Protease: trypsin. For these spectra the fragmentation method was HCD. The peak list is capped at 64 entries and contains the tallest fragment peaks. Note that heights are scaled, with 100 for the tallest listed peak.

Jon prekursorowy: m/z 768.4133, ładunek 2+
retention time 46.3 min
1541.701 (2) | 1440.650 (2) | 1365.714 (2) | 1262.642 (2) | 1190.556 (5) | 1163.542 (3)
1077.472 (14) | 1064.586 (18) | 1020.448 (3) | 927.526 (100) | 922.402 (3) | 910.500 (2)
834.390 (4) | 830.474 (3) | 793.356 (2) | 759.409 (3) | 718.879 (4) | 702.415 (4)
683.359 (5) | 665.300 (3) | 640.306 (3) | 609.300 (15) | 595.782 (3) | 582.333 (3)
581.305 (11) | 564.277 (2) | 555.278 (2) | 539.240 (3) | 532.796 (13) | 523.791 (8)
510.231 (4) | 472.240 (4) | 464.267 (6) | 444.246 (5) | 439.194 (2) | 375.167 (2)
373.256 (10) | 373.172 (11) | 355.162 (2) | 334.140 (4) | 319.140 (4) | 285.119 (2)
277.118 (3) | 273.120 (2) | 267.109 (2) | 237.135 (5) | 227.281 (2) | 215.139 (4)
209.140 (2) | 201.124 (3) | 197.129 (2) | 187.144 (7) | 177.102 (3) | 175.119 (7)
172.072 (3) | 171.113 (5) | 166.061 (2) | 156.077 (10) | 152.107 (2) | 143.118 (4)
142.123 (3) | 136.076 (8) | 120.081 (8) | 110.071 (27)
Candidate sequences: {"VASDVHPQTLDVVR": "99%"}
Mods: none
Chemical formula: C66H110N20O22
Calculated mass: 1534.8104 Da
Precursor mass error: +1.1 ppm
Share of listed intensity explained: 71%
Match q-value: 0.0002
Assigned peaks: y8 (927.526), imm. H (110.071), y9 (1064.586), b6 (609.300), y9++ (532.796), a6 (581.305), b4 (373.172), y3 (373.256), y9-H2O++ (523.791), y1 (175.119), internal-TL-CO (187.144), y8++ (464.267), internal-VH (237.135), b2 (171.113), a5 (444.246), y12++ (683.359), y6 (702.415), b5 (472.240), y13++ (718.879), a2 (143.118), internal-TL (215.139), y7 (830.474), precursor-H2O++ (759.409), y10++ (582.333), y12 (1365.714), b4-H2O (355.162), y8-NH3 (910.500), internal-VH-CO (209.140), b12 (1262.642), internal-TL-H2O (197.129), internal-SDVH (439.194), internal-PQTLD (555.278)